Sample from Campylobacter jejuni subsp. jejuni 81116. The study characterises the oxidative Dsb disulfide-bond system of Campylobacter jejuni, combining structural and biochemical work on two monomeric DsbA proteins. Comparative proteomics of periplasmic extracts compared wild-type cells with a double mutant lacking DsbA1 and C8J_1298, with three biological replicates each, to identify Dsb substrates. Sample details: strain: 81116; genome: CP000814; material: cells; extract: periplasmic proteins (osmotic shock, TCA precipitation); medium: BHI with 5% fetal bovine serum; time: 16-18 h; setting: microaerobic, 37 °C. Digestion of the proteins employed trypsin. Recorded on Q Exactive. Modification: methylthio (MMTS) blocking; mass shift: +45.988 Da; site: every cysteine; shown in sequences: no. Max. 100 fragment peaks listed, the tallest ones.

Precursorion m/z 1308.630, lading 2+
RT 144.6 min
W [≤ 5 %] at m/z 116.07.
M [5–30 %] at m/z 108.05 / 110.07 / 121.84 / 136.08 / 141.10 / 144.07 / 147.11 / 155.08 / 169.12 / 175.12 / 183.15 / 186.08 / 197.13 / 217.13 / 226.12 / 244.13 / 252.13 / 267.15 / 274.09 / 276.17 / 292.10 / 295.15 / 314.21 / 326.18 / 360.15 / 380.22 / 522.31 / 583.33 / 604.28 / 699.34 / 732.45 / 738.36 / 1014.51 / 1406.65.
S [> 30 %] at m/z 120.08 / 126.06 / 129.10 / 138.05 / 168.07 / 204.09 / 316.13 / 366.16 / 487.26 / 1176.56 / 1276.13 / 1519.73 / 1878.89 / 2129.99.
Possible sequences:
1. FFKPAM[+15.9949]PFDLMVYVTNPDGSPAR, very likely, 90%
Modified residues: oxidation on M6
Elemental formula: C121H178N28O33S2
Monoisotopic mass: 2615.2553 Da
Matched intensity: 40%
Cleavages seen: 8 of 22
Protein: Complement C3 (C3, Q2UVX4)
Position in protein: 362-384
Neutral mass: 2615.245 Da
Order not shown by the fragments: K3-M6, P7-D9, M11-V12, Y13-N16, P17-D18, G19-A22
Peaks accounted for:
175.12 y1 +R
487.26 y5
699.34 y7 +PD
1176.56 y11
1406.65 y13 +MV
1519.73 y14 +L
1878.89 y17 +PFD
295.15 b2 +FF
738.36 b6
2129.99 b18
326.18 y3-17
267.15 a2
316.13 internal PAM[+15.9949]
360.15 internal PFD
604.28 internal PFDLM
120.08 F immonium
136.08 Y immonium